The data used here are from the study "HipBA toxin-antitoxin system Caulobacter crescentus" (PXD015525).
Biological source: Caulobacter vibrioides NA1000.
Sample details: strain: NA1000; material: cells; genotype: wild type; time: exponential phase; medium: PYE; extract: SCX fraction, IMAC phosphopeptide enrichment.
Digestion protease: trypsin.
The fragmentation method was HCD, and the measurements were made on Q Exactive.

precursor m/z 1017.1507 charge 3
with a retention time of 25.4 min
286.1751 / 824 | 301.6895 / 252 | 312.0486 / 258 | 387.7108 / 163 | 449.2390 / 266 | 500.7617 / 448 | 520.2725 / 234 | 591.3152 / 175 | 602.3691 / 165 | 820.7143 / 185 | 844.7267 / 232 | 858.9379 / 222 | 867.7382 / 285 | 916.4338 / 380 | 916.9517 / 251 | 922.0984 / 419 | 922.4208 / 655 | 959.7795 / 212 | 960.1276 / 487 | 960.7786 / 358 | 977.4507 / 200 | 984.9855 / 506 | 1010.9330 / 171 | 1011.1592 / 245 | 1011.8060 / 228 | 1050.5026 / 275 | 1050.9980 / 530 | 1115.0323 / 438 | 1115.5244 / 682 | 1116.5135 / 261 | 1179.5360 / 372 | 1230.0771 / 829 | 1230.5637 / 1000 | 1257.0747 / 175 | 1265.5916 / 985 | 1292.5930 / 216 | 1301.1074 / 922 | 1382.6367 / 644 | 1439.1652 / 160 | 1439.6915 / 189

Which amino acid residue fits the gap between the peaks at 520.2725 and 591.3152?
Between the peaks lies a gap of 71.0427, matching alanine (A), for which the residue mass is 71.0371.

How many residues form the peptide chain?
Its length is 28 residues.

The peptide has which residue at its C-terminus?
It is arginine (R).

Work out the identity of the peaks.
602.3691 y5; 301.6895 y5++; 387.7108 y7++ +GD; 500.7617 y9++ +PE; 858.9379 y16++; 916.4338 y17++ +D; 984.9855 y18++ +H; 1050.5026 y19++ +M; 1115.0323 y20++ +E; 1179.5360 y21++ +E; 1230.0771 y22++ +T; 1265.5916 y23++ +A; 1301.1074 y24++ +A; 1382.6367 y25++ +Y; 1439.1652 y26++ +L; 286.1751 b3 +TAL; 449.2390 b4 +Y; 520.2725 b5 +A; 591.3152 b6 +A; 1257.0747 y23-NH3++; 1292.5930 y24-NH3++; 1011.1592 p-H2O+++; 1050.9980 y19++ isotope; 1115.5244 y20++ isotope

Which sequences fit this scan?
{"TALYAATEEMHDEAAFNALPEGDRLSAR": "confident"}

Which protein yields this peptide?
Proline--tRNA ligase (proS, B8GWT1), residues 252 to 279.

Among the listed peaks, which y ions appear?
y5, y7, y9, y16, y17, y18, y19, y20, y21, y22, y23, y24, y25 and y26.